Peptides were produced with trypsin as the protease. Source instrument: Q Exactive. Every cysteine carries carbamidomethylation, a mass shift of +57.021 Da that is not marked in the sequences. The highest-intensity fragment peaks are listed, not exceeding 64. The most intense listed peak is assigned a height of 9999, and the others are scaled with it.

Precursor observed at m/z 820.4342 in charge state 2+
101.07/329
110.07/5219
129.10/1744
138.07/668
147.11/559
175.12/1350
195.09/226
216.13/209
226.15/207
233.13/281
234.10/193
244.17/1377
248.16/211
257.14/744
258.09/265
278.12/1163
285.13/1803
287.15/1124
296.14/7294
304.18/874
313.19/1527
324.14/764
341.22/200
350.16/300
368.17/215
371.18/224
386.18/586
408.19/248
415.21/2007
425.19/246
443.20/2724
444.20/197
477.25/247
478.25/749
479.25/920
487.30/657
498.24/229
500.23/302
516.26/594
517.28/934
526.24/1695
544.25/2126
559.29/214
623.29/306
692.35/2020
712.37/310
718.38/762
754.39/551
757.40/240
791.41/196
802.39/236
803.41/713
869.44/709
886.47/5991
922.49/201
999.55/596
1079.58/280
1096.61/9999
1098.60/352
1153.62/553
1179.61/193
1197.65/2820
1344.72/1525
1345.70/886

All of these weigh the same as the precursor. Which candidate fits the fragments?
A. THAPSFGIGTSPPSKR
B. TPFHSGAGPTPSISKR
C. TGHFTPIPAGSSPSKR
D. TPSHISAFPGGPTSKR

C, namely TGHFTPIPAGSSPSKR. A count of matched b and y ions gives 3 for A, 1 for B, 12 for C and 2 for D.

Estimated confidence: 99%
Peak identities:
- y1, 175.12
- y4, 487.30
- y7, 718.38
- y9, 886.47
- y10, 999.55
- y11, 1096.61
- y12, 1197.65
- y13, 1344.72
- b3, 296.14
- b4, 443.20
- b5, 544.25
- b7, 754.39
- y9-NH3, 869.44
- y11-NH3, 1079.58
- b3-H2O, 278.12
- b4-H2O, 425.19
- b5-H2O, 526.24
- b6-H2O, 623.29
- a4, 415.21
- a5, 516.26
- GH internal, 195.09
- SK internal, 216.13
- HF-CO internal, 257.14
- HF internal, 285.13
- PSK internal, 313.19
- HFT-H2O internal, 368.17
- HFT internal, 386.18
- imm. H, 110.07